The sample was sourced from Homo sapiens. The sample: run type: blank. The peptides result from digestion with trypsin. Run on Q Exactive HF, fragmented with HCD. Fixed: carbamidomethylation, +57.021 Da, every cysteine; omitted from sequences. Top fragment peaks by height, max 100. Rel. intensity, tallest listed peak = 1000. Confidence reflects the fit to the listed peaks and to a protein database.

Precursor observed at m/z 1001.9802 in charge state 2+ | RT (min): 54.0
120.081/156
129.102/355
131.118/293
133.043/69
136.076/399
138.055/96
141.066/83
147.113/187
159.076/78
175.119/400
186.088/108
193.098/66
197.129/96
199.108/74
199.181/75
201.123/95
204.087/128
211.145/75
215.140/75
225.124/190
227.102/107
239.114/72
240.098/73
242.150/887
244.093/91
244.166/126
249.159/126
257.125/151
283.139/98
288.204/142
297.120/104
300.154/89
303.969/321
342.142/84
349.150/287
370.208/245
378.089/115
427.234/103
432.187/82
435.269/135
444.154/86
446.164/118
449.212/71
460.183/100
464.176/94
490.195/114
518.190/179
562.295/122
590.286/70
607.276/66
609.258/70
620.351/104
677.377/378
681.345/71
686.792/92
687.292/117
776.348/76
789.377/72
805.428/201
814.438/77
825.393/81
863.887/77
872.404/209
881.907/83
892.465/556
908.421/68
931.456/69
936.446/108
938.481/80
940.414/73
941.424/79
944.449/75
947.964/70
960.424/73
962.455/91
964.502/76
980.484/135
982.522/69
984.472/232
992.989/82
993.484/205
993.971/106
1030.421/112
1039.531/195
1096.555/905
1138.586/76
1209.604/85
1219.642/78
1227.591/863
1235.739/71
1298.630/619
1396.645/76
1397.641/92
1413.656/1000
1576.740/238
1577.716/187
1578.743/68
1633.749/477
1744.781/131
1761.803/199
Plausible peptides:
1. LQQGYN[+0.9840]AMGFSQGGQFLR (99%)
PTMs: deamidation on N6 | Monoisotopic mass: 2001.9367 Da | Error: +4.6 ppm | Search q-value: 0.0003 | Protein match: Palmitoyl-protein thioesterase 1 (PPT1, P50897) | Taxon: Homo sapiens | Order not shown by the fragments: L1-Q2, G14-Q15
Fragment ions:
120.081: Imm-F
136.076: Imm-Y
175.119: y1
186.088: internal-QG
225.124: b2-NH3
242.150: b2
257.125: internal-QQ
288.204: y2
349.150: internal-QGY
370.208: b3
427.234: b4
435.269: y3
464.176: internal-QGYN[+0.9840]
562.295: a5
590.286: b5
620.351: y5
677.377: y6
776.348: b7
805.428: y7
872.404: y16-H2O^2+
892.465: y8
1039.531: y9
1096.555: y10
1227.591: y11
1298.630: y12
1396.645: y13-NH3
1397.641: y13-NH3 isotope
1413.656: y13
1576.740: y14
1633.749: y15
1744.781: y16-NH3
1761.803: y16